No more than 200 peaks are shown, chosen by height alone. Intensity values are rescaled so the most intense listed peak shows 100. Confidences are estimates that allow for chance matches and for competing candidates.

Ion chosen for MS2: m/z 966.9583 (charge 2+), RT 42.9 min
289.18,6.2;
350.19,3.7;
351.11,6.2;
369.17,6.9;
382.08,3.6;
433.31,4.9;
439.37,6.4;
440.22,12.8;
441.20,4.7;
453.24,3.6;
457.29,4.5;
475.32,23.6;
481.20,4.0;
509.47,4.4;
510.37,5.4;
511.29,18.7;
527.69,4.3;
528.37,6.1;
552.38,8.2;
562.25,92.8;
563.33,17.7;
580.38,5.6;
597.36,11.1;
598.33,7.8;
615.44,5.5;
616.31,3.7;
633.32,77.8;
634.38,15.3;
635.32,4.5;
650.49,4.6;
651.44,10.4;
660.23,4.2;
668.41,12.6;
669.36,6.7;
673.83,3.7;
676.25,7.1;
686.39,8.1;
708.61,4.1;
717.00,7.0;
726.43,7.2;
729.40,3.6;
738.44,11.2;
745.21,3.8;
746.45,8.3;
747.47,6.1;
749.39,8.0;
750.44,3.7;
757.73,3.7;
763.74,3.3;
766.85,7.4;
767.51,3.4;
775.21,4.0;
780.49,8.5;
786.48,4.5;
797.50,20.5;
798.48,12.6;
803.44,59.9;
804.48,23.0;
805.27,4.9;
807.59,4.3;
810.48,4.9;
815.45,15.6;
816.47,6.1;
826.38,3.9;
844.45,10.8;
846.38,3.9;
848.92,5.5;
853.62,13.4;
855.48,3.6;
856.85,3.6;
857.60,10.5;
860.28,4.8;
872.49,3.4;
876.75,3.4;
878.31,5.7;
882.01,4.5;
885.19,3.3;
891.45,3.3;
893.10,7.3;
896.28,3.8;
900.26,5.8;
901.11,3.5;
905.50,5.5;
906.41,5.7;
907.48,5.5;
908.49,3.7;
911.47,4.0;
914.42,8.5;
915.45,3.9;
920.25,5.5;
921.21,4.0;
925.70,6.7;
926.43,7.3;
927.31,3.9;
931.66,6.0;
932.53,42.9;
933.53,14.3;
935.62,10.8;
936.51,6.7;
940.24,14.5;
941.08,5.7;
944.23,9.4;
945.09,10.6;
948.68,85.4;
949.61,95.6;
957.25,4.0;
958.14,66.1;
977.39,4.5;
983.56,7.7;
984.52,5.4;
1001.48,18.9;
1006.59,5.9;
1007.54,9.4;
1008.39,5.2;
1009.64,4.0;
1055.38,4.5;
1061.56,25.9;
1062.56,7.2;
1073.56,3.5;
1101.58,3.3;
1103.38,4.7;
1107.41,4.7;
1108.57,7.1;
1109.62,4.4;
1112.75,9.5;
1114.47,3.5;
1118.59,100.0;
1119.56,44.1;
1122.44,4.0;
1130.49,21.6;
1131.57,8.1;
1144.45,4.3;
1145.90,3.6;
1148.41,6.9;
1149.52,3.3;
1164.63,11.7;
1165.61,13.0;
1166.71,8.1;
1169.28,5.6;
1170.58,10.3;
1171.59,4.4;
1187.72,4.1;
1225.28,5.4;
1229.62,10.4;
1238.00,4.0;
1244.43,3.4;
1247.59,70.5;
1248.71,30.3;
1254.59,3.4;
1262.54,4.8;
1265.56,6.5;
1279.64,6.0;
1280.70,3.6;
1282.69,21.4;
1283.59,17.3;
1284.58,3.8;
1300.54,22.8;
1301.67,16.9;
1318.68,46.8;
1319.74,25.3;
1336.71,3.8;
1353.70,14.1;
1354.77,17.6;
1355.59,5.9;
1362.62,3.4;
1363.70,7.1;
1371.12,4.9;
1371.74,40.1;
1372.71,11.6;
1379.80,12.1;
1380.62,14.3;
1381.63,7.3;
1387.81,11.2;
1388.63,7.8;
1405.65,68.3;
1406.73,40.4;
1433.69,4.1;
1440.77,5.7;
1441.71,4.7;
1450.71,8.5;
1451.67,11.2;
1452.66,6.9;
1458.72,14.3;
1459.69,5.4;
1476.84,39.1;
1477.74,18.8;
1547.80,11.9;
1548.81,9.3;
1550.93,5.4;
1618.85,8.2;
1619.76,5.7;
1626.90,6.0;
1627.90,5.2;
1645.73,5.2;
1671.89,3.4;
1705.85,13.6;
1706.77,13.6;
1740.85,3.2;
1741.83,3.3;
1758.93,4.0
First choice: QVSAAASAEGEEGLASWNR
Probability: 0.99
Next best: none
Theoretical neutral mass: 1931.8973 Da
Backbone bonds with an ion: 16 of 18
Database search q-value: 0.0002
Order not fixed by the main ion series: Q1-V2, N18-R19
Annotation:
  289.18 y2 +NR
  475.32 y3 +W
  562.25 y4 +S
  633.32 y5 +A
  746.45 y6 +L
  803.44 y7 +G
  932.53 y8 +E
  1061.56 y9 +E
  1118.59 y10 +G
  1247.59 y11 +E
  1318.68 y12 +A
  1405.65 y13 +S
  1476.84 y14 +A
  1547.80 y15 +A
  1618.85 y16 +A
  1705.85 y17 +S
  853.62 y17²⁺
  528.37 b6
  686.39 b8 +SA
  815.45 b9 +E
  872.49 b10 +G
  1001.48 b11 +E
  1130.49 b12 +E
  1300.54 b14 +GL
  1371.74 b15 +A
  1458.72 b16 +S
  729.40 y6-NH3
  914.42 y8-H2O
  1229.62 y11-H2O
  369.17 b4-NH3
  440.22 b5-NH3
  510.37 b6-H2O
  511.29 b6-NH3
  597.36 b7-H2O
  668.41 b8-H2O
  797.50 b9-H2O
  855.48 b10-NH3
  983.56 b11-H2O
  1170.58 b13-NH3
  1282.69 b14-H2O
  1353.70 b15-H2O
  1440.77 b16-H2O
  1740.85 b18-H2O
  844.45 a10 or y17-H2O²⁺
  958.14 precursor-H2O²⁺
  441.20 b5-NH3 M+1
  563.33 y4 M+1
  634.38 y5 M+1
  798.48 b9-H2O M+1
  804.48 y7 M+1
  816.47 b9 M+1
  933.53 y8 M+1
  1062.56 y9 M+1
  1119.56 y10 M+1
  1131.57 b12 M+1
  1171.59 b13-NH3 M+1
  1248.71 y11 M+1
  1301.67 b14 M+1
  1319.74 y12 M+1
  1372.71 b15 M+1
  1406.73 y13 M+1
  1477.74 y14 M+1
  1548.81 y15 M+1
  1619.76 y16 M+1
  1706.77 y17 M+1

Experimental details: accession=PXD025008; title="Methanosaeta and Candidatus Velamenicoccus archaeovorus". Conditions of this sample: run type: fraction series; organism: Methanosaeta and Candidatus Velamenicoccus archaeovorus (enrichment culture); material: cells; medium: methanogenic medium with limonene as carbon source; extract: 10 000 S pellet (10kS cells); fraction: gel slice 01. The protein sample was treated with trypsin for digestion. MS2 spectra: CID, acquired on LTQ Orbitrap Velos. Expect fragment mass errors of up to 0.5 m/z.